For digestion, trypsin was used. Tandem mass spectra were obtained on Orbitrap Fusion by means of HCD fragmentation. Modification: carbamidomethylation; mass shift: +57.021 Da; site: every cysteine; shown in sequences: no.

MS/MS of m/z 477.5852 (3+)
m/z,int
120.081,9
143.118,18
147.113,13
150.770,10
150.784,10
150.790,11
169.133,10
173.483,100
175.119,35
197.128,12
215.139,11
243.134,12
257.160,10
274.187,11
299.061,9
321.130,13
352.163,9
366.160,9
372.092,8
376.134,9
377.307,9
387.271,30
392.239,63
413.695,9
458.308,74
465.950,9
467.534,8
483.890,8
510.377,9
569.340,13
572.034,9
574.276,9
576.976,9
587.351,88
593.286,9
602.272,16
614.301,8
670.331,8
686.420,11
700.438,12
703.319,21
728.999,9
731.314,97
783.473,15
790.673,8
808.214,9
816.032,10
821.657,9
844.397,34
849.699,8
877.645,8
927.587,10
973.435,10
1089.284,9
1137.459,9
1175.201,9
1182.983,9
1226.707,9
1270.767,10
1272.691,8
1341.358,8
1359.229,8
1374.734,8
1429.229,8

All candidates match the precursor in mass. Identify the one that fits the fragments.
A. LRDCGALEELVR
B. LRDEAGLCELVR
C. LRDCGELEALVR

LRDCGELEALVR, choice C.

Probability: 99%
Assignments: 175.119 = y1 | 215.139 = EL-CO internal | 243.134 = EL internal | 257.160 = y2-NH3 | 274.187 = y2 | 366.160 = b6^2+ | 387.271 = y3 | 413.695 = b7-H2O^2+ | 458.308 = y4 | 569.340 = y5-H2O | 574.276 = a5 | 587.351 = y5 | 602.272 = b5 | 700.438 = y6 | 703.319 = a6 | 731.314 = b6 | 844.397 = b7 | 973.435 = b8